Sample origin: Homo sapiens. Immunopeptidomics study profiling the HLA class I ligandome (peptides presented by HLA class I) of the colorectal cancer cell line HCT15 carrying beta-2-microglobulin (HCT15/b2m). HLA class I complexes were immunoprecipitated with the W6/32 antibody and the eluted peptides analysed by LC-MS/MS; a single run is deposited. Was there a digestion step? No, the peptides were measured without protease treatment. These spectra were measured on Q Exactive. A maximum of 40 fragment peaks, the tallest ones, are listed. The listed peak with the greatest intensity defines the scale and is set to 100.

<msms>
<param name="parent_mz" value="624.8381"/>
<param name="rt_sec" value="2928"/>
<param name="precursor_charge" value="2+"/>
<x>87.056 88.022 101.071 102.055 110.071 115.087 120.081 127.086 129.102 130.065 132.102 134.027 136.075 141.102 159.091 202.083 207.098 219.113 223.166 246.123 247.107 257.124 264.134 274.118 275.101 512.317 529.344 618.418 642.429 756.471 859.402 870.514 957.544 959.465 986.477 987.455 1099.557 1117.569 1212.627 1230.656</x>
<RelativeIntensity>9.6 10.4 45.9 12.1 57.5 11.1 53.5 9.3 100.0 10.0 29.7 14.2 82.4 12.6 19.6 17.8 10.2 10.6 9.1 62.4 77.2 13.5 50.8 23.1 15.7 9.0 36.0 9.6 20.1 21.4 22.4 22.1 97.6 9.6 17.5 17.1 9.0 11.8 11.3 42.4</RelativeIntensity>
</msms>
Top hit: QYSNNIRQLL, high, 99%
Chemical formula: C54H89N17O17; Theoretical neutral mass: 1247.6622 Da; Precursor mass error: -0.5 ppm; Intensity explained: 50%; Bonds covered: 6 of 9; Species: Homo sapiens; Measured neutral mass: 1247.662 Da; Residues whose order the peaks leave open: Q1-Y2, R7-L9
Peak assignments: y1 = 132.102; y4 = 529.344; y5 = 642.429; y6 = 756.471; y7 = 870.514; y8 = 957.544; b9 = 1117.569; y4-NH3 = 512.317; b2-H2O = 274.118; b2-NH3 = 275.101; b7-NH3 = 859.402; b8-H2O = 986.477; b8-NH3 = 987.455; b9-H2O = 1099.557; a1 = 101.071; a2 = 264.134; SN internal = 202.083; immonium N = 87.056; immonium Y = 136.075